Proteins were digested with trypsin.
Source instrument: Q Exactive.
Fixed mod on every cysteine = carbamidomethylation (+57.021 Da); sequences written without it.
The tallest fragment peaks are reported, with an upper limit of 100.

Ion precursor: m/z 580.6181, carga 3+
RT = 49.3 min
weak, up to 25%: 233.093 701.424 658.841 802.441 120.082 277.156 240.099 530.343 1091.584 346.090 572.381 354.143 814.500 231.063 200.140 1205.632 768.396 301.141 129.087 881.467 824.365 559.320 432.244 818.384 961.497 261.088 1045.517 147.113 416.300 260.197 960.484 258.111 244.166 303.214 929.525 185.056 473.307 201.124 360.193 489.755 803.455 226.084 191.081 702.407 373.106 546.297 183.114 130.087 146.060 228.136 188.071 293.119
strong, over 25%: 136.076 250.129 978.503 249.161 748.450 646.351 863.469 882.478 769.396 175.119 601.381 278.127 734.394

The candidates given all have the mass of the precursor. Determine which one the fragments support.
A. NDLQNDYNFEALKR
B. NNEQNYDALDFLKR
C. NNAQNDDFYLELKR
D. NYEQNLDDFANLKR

It is D, NYEQNLDDFANLKR.

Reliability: very high
Fragment annotation: 120.082 (immonium F) | 136.076 (immonium Y) | 175.119 (y1) | 200.140 (y3-NH3++) | 261.088 (b2-NH3) | 303.214 (y2) | 416.300 (y3) | 432.244 (y7++) | 489.755 (y8++) | 530.343 (y4) | 546.297 (y9++) | 601.381 (y5) | 658.841 (y11-NH3++) | 748.450 (y6) | 863.469 (y7) | 960.484 (y8-H2O) | 978.503 (y8) | 1091.584 (y9) | 1205.632 (y10)